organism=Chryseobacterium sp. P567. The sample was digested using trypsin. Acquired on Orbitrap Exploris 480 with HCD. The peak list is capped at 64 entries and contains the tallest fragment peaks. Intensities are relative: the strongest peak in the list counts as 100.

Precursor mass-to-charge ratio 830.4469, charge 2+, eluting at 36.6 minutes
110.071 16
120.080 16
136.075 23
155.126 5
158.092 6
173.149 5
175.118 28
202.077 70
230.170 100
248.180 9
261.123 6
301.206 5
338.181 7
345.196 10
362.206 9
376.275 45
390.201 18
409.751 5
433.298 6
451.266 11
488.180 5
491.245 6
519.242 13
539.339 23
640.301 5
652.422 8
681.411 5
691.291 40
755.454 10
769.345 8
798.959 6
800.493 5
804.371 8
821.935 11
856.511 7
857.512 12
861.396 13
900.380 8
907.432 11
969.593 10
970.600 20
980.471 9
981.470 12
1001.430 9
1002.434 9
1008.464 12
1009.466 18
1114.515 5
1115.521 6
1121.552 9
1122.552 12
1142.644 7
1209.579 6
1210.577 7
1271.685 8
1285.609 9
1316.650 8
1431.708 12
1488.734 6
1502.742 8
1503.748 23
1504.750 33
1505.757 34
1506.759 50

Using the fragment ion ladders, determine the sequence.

For precursor m/z 830.4469 and charge 2+: neutral mass 1658.879 Da.

y ions: C-terminus first, starting mass water plus a proton (19.018):
y1 376.275: +357.257 = K(+229.16)
y2 539.339: +163.064 = Y
y3 652.422: +113.083 = L/I
y5 856.511: +204.089 = possibly F + G
y6 969.593: +113.082 = L/I
Last y ion to whole peptide (MH+): 690.29 = a gap, left open

b series, N-terminal residue first, counted from a proton (1.007):
b1 390.201: +389.194 = C(+57.02) with the terminal +229.16
b2 519.242: +129.041 = E
b4 691.291: +172.049 = possibly D + G
b5 804.371: +113.080 = L/I
b6 861.396: +57.025 = G
b7 1008.464: +147.068 = F
b8 1121.552: +113.088 = L/I
Step from the last b ion to MH+ less water: 520.32 = possibly K(+229.16) + Y

Partial sequence: (tmt)-C(cam)E{172.049}LGFLYK(tmt). I and L are not distinguished.

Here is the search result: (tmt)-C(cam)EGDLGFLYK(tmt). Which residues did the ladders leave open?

- GD: calculated 172.048, observed 172.049
The peptide's calculated mass is 1658.874 Da.

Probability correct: 99%
Labelled peaks: whole tag at 230.170; y1 at 376.275; b4 at 691.291; immonium Y at 136.075; y2 at 539.339; b1 at 390.201; immonium F at 120.080; b2 at 519.242; b6 at 861.396; b7 at 1008.464; b8 isotope at 1122.552; parent-NH3++ at 821.935; y6 at 969.593; a7 at 980.471; b8 at 1121.552; a1 at 362.206; y3 at 652.422; b5 at 804.371; y5 at 856.511; a2 at 491.245